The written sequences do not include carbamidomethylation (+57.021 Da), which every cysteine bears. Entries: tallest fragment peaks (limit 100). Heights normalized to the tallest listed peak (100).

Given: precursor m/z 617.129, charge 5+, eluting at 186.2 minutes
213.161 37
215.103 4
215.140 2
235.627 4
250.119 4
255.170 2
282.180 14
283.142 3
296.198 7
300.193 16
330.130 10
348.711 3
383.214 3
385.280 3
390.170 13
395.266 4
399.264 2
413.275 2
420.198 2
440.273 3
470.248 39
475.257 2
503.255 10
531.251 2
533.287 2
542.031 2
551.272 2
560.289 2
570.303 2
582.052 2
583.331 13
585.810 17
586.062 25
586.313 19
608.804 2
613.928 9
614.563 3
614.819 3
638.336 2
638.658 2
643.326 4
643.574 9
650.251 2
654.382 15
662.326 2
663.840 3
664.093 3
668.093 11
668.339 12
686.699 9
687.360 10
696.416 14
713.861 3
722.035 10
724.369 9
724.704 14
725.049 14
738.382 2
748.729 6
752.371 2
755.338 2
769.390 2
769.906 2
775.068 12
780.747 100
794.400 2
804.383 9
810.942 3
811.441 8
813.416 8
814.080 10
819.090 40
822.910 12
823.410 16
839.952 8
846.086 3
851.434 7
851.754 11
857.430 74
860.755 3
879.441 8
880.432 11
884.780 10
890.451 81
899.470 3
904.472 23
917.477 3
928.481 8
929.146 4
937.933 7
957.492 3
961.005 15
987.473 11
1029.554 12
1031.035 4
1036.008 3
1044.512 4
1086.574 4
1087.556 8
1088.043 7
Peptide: VLSLVDDPANHIENQEQRVLDIISHAR
Conf.: confident, 99%
Could also be: none found
PTMs: none
Elemental formula: C132H217N41O44
Share of listed intensity explained: 59%
Cleavages seen: 18 of 26
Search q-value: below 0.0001
Source protein: Large ribosomal subunit protein mL37 (Mrpl37, Q921S7)
Precursor neutral mass: 3080.609 Da
Stretches of unproven order: V1-L2, P8-A9, N14-Q15, Q17-L20, H25-R27
Fragment matches: {"b2": 213.161, "VD internal": 215.103, "y4 2+": 235.627, "b3-H2O": 282.180, "PAN internal": 283.142, "b3": 300.193, "VDD internal": 330.130, "y6 2+": 348.711, "y3": 383.214, "a4": 385.280, "b4-H2O": 395.266, "b4": 413.275, "PANH internal": 420.198, "y4": 470.248, "PANHI internal": 533.287, "y5": 583.331, "y11 2+": 654.382, "PANHIE internal": 662.326, "y17 3+": 686.699, "y6": 696.416, "y18 3+": 724.704, "y20 3+": 780.747, "y7": 811.441, "y21 3+": 819.090, "b15 2+": 823.410, "y14 2+": 839.952, "y22 3+": 857.430, "y23 3+": 890.451, "y15 2+": 904.472, "y16 2+": 961.005, "y17 2+": 1029.554, "y18 2+": 1086.574}

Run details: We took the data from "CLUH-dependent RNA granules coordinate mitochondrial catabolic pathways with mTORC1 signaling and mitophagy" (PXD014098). The biological source of the sample is Mus musculus. Conditions of this sample: material: primary hepatocytes; genotype: liver-specific Cluh knockout. The digestion used trypsin. How were the spectra acquired? On Q Exactive, using HCD.